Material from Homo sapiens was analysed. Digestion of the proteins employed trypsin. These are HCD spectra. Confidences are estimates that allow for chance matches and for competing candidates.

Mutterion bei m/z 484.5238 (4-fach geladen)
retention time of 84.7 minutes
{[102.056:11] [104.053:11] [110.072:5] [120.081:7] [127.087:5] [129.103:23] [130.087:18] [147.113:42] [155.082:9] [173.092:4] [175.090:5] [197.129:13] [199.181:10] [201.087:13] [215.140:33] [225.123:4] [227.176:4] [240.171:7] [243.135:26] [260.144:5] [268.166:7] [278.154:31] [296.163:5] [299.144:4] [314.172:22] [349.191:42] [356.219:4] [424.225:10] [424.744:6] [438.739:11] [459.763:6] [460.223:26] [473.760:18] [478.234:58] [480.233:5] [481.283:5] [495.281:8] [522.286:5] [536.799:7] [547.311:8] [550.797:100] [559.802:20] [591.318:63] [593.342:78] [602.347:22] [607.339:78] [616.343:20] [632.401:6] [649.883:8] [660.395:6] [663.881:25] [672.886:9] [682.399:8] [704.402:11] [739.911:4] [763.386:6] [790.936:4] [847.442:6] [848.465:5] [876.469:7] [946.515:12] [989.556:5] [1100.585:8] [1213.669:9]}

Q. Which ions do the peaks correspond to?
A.
mz,ion
550.797,b10-H2O++
607.339,b11-H2O++
591.318,y5
478.234,y4
349.191,y3
147.113,y1
215.140,a2
278.154,y2
243.135,b2
460.223,y4-H2O
663.881,b12-H2O++
129.103,y1-H2O
314.172,int(LEA)
559.802,b10++
616.343,b11++
130.087,y1-NH3
473.760,b8-H2O++
197.129,int(VP)
201.087,int(EA)
946.515,b8-H2O
102.056,a1
704.402,y6
104.053,imm M
199.181,int(LL-CO)
424.225,b7-H2O++
672.886,b12++
1213.669,b11-H2O
155.082,int(PG)
1100.585,b10-H2O
682.399,y12++
268.166,int(PGL)
847.442,b7-H2O
296.163,y5++
522.286,b9-H2O++
260.144,y2-H2O
110.072,imm H
127.087,int(PG-CO)
173.092,int(EA-CO)
225.123,b2-H2O
227.176,int(LL)
739.911,y13++
356.219,b3

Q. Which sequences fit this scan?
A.
1. ELLTDHRVPGLLLEAMK: 99%

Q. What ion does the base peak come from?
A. The signal at m/z 550.797 is annotated b10-H2O++: the first 10 residues (ELLTDHRVPG), charge 2+ after loss of water.

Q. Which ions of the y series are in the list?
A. y1, y2, y3, y4, y5, y6, y12 and y13.